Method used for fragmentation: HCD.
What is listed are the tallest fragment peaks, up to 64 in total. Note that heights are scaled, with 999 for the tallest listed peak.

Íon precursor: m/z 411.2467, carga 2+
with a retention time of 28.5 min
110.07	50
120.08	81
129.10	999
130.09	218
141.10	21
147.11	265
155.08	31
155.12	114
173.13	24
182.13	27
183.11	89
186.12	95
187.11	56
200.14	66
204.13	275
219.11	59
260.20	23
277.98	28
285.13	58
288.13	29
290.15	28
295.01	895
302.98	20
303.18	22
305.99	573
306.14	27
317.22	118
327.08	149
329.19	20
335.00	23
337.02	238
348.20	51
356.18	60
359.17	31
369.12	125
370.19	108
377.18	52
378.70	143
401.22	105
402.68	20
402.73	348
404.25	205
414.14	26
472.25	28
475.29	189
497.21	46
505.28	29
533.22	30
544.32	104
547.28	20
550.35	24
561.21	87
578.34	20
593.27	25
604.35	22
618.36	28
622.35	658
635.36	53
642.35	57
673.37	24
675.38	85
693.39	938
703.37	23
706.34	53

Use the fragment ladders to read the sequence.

The neutral mass is 820.479 Da for the 2+ precursor at m/z 411.2467.

Starting from water plus a proton (19.018), the y series reads from the C-terminus:
y1 147.11: +128.09 = K
y2 204.13: +57.02 = G
y3 317.22: +113.09 = L/I
y4 404.25: +87.03 = S
y5 475.29: +71.04 = A
y6 622.35: +147.06 = F
y7 693.39: +71.04 = A
Interval from the last y ion to the full peptide (MH+): 128.10 = K

With a proton (1.007) as the starting point, the b ladder from the N-terminus reads:
b2 200.14: +199.13 = a gap that could be A + K
b 505.28: +305.14 = residues not identified by this step
b 618.36: +113.08 = L/I
b 675.38: +57.02 = G
Interval from the last b ion to the full peptide (MH+ less H2O): 128.10 = K

Peptide match KAFASLGK; calc. mass 820.481 Da. The steps do not tell L from I, so the letters chosen there are not shown by the ladders.

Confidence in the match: very high
Fragment matches: y1-H2O = 129.10 | y7 = 693.39 | y6 = 622.35 | precursor-NH3++ = 402.73 | y2 = 204.13 | y1 = 147.11 | y1-NH3 = 130.09 | y4 = 404.25 | y5 = 475.29 | y3 = 317.22 | b4-NH3 = 401.22 | y2-H2O = 186.12 | b2-NH3 = 183.11 | b7 = 675.38 | imm. F = 120.08 | b2 = 200.14 | AF internal = 219.11 | y2-NH3 = 187.11 | AFAS internal = 377.18 | FAS-H2O internal = 288.13 | b5 = 505.28 | AFA internal = 290.15 | b6 = 618.36 | FAS internal = 306.14 | b2-H2O = 182.13 | y6-H2O = 604.35 | b3-H2O = 329.19